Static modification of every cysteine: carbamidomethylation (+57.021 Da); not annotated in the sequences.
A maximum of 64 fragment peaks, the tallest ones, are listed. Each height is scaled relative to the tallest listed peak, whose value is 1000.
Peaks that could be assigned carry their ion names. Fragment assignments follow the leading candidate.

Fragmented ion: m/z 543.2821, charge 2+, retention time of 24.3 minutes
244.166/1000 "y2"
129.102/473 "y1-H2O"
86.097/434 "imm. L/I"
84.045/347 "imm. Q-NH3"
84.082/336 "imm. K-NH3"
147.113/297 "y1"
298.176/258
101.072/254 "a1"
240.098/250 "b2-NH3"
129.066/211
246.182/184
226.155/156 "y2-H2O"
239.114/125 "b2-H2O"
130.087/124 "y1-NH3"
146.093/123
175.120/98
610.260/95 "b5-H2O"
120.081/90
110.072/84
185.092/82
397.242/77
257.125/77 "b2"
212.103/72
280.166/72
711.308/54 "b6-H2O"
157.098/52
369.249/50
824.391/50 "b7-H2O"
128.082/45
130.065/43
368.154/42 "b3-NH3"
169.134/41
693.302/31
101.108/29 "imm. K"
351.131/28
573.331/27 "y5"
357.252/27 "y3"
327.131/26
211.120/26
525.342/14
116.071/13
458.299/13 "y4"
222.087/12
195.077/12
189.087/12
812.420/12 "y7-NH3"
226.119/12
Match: QQQQDTLPK
Conf.: 99%
Theoretical neutral mass: 1084.5513 Da
Precursor mass error: -1.5 ppm
Share of listed intensity explained: 70%
Backbone bonds with an ion: 6 of 8
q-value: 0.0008

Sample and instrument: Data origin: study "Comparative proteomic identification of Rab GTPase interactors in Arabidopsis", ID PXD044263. Taxon: Arabidopsis thaliana. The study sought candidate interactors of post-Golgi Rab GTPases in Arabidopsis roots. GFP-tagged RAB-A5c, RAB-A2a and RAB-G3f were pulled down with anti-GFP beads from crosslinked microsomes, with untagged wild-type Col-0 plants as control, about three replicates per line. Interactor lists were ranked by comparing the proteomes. Recorded for this sample: strain: Col-0; material: roots; treatment: naphthyl acetic acid; dose: 5 µM; time: 3 days after treatment (17 days growth); medium: 0.3x Murashige and Skoog, 1% sucrose, liquid; extract: anti-GFP co-immunoprecipitation of crosslinked microsomes. Cleaved with trypsin. The peptides were measured on Q Exactive.